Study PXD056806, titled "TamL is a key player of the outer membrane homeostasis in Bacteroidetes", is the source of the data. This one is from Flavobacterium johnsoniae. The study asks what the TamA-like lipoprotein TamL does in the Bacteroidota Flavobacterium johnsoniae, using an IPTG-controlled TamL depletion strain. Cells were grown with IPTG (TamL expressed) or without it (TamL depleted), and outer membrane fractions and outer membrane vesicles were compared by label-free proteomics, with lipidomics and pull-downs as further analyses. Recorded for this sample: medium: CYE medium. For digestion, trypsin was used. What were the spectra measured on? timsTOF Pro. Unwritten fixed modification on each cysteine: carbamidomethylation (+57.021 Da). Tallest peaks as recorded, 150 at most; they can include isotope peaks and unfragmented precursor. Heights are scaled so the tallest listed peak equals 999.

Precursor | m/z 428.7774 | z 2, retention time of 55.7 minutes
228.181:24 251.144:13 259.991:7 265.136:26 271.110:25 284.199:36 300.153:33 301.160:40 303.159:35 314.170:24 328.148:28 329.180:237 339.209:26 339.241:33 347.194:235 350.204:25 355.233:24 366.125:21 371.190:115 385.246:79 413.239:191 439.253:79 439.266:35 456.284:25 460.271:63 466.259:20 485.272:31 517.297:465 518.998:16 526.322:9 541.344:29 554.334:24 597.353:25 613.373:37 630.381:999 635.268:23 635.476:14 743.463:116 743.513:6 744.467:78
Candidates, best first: {"LILGLEAK": "99%"}
PTMs: none
Error: -3.2 ppm
Backbone bonds with an ion: 5 of 7
Observed mass: 855.540 Da
Fragment matches:
* 284.199 = internal-ILG
* 300.153 = internal-GLE
* 314.170 = internal-LEA
* 329.180 = y3-H2O
* 347.194 = y3
* 371.190 = internal-GLEA
* 413.239 = internal-LGLE
* 460.271 = y4
* 517.297 = y5
* 630.381 = y6
* 743.463 = y7
* 744.467 = y7 isotope